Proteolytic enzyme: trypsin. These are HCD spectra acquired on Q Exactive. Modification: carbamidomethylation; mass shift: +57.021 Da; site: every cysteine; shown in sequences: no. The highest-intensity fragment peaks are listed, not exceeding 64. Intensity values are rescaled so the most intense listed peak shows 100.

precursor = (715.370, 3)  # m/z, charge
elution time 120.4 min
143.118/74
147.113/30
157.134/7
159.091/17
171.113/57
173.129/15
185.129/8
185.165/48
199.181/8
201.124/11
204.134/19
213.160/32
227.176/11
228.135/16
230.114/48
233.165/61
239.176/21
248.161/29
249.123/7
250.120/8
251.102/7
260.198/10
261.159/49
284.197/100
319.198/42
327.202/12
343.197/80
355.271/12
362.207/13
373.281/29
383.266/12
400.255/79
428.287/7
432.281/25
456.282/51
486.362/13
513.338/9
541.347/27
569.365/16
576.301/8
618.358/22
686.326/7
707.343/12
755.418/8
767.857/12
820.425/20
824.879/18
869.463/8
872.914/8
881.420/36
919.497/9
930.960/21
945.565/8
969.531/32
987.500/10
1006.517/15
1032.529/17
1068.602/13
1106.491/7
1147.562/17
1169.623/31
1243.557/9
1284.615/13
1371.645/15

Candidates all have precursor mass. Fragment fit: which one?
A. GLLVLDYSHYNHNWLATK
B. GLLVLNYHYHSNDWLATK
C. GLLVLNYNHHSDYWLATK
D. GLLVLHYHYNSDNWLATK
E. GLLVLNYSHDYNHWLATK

GLLVLNYSHDYNHWLATK, candidate E.

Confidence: 99%
Peak annotations: 147.113 [y1] | 248.161 [y2] | 319.198 [y3] | 432.281 [y4] | 618.358 [y5] | 755.418 [y6] | 869.463 [y7] | 1032.529 [y8] | 1147.562 [y9] | 1284.615 [y10] | 1371.645 [y11] | 686.326 [y11++] | 767.857 [y12++] | 824.879 [y13++] | 881.420 [y14++] | 930.960 [y15++] | 987.500 [y16++] | 171.113 [b2] | 284.197 [b3] | 383.266 [b4] | 872.914 [y14-NH3++] | 143.118 [a2] | 355.271 [a4] | 327.202 [int. VLN] | 159.091 [imm(W)]